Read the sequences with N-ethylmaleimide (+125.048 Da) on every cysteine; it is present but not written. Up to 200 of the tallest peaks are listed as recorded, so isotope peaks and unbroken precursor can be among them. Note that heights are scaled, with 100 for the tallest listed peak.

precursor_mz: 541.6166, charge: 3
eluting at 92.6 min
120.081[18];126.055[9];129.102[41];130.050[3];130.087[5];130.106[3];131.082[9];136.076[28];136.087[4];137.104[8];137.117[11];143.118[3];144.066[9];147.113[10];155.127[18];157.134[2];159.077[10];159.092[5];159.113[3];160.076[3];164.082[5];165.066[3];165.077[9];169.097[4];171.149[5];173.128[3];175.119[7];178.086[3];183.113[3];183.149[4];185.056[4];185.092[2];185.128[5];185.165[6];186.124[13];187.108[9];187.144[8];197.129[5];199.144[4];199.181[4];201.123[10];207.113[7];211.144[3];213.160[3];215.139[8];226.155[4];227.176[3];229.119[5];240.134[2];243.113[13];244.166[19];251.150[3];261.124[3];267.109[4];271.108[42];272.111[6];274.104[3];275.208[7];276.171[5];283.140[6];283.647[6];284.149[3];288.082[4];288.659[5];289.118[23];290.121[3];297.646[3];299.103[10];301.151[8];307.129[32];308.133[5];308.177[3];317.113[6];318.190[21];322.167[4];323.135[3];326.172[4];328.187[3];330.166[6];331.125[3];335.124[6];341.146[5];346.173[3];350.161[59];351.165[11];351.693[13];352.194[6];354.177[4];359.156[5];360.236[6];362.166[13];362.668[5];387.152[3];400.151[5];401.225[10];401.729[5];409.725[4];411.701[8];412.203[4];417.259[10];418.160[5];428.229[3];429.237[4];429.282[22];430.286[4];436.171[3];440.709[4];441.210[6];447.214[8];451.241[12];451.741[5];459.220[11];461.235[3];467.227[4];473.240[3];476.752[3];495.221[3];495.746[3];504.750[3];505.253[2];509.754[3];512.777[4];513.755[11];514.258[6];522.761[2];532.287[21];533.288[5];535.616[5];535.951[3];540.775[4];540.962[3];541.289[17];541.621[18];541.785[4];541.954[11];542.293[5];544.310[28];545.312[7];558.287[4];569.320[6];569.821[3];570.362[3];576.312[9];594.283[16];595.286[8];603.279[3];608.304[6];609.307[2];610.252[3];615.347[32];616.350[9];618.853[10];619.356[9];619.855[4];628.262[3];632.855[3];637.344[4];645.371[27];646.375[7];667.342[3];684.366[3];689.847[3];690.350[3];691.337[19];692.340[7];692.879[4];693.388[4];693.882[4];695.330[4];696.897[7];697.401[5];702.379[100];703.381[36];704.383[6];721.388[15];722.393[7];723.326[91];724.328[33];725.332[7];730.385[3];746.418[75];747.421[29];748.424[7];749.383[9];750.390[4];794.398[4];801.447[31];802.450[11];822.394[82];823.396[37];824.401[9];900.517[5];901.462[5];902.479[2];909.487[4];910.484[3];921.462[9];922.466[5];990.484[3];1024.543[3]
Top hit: [+26.0157]-HWPFEVVSADGKPK (80%)
Precursor neutral mass: 1621.828 Da
Fragment matches:
| m/z | ion |
|---|---|
| 120.081 | Imm-F |
| 129.102 | y1-H2O |
| 130.087 | y1-NH3 |
| 130.106 | y1-H2O 13C |
| 131.082 | int. SA-CO |
| 136.087 | a1 |
| 147.113 | y1 |
| 159.077 | int. SA |
| 159.092 | Imm-W |
| 159.113 | int. VS-CO |
| 164.082 | b1 |
| 169.097 | int. VS-H2O |
| 171.149 | int. VV-CO |
| 186.124 | int. GK |
| 187.108 | int. VS |
| 199.144 | int. VV |
| 201.123 | int. EV-CO |
| 226.155 | y2-H2O |
| 229.119 | int. EV |
| 244.166 | y2 |
| 274.104 | int. SAD |
| 297.646 | b4(2+) |
| 301.151 | int. DGK |
| 308.177 | y6(2+) |
| 322.167 | a2 |
| 328.187 | int. EVV |
| 331.125 | int. SADG |
| 350.161 | b2 |
| 351.165 | b2 13C |
| 351.693 | y7(2+) |
| 352.194 | y7(2+) 13C |
| 362.166 | b5(2+) |
| 362.668 | b5(2+) 13C |
| 401.225 | y8(2+) |
| 401.729 | y8(2+) 13C |
| 411.701 | b6(2+) |
| 412.203 | b6(2+) 13C |
| 429.282 | y4 |
| 430.286 | y4 13C |
| 447.214 | b3 |
| 461.235 | b7(2+) |
| 473.240 | int. PFEV |
| 495.746 | b8-H2O(2+) |
| 504.750 | b8(2+) |
| 505.253 | b8(2+) 13C |
| 535.616 | precursor-H2O(3+) |
| 535.951 | precursor-H2O(3+) 13C |
| 544.310 | y5 |
| 545.312 | y5 13C |
| 594.283 | b4 |
| 595.286 | b4 13C |
| 615.347 | y6 |
| 616.350 | y6 13C |
| 637.344 | y12(2+) |
| 684.366 | y7-H2O |
| 695.330 | a5 |
| 702.379 | y7 |
| 703.381 | y7 13C |
| 704.383 | y7 13C2 |
| 723.326 | b5 |
| 724.328 | b5 13C |
| 725.332 | b5 13C2 |
| 730.385 | y13(2+) |
| 794.398 | a6 |
| 801.447 | y8 |
| 802.450 | y8 13C |
| 822.394 | b6 |
| 823.396 | b6 13C |
| 824.401 | b6 13C2 |
| 900.517 | y9 |
| 921.462 | b7 |
| 922.466 | b7 13C |
| 990.484 | b8-H2O |

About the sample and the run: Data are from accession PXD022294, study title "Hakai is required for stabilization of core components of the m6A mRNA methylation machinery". Origin (species): Drosophila melanogaster. Sample conditions: strain: S2R+; material: cells; silac mix: Hakai knockdown (heavy) vs lacZ control knockdown (light), forward. The digestion used trypsin. Instrument: Q Exactive Plus; fragmentation: HCD.